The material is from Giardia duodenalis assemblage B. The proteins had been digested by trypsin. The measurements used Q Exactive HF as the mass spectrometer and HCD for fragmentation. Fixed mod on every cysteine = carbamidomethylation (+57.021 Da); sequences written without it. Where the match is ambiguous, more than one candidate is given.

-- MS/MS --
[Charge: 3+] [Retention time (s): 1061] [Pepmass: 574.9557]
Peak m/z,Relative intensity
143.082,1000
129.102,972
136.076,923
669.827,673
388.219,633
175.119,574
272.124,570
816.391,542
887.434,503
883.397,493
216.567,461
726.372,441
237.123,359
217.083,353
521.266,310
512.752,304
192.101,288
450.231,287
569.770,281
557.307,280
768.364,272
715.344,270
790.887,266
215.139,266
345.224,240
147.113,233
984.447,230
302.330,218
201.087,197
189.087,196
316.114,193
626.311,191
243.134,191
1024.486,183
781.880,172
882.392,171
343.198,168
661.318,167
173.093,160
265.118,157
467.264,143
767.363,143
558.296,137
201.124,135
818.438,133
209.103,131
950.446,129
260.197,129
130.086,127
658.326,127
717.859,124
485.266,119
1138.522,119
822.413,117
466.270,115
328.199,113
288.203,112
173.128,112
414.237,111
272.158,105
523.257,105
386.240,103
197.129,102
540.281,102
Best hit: AAELSLNHATGHASSTR (99%)
Mods: none; Elemental formula: C70H115N25O26; Calculated mass: 1721.8445 Da; Precursor error: +0.4 ppm; Explained intensity: 49%; Bonds covered: 13 of 16; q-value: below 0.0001; Order not shown by the fragments: S14-T16
Identified fragments:
- 143.082: b2
- 669.827: y13 2+
- 175.119: y1
- 272.124: b3
- 816.391: y8
- 887.434: y9
- 726.372: y14 2+
- 521.266: y5
- 512.752: y10 2+
- 450.231: y4
- 569.770: y11 2+
- 715.344: y7
- 790.887: y15 2+
- 215.139: EL-CO internal
- 201.087: AE internal
- 189.087: ST internal
- 626.311: y12 2+
- 243.134: EL internal
- 1024.486: y10
- 781.880: y15-H2O 2+
- 661.318: y13-NH3 2+
- 173.093: AT internal
- 201.124: LS internal
- 209.103: HA internal
- 658.326: y6
- 717.859: y14-NH3 2+
- 1138.522: y11
- 173.128: LS-CO internal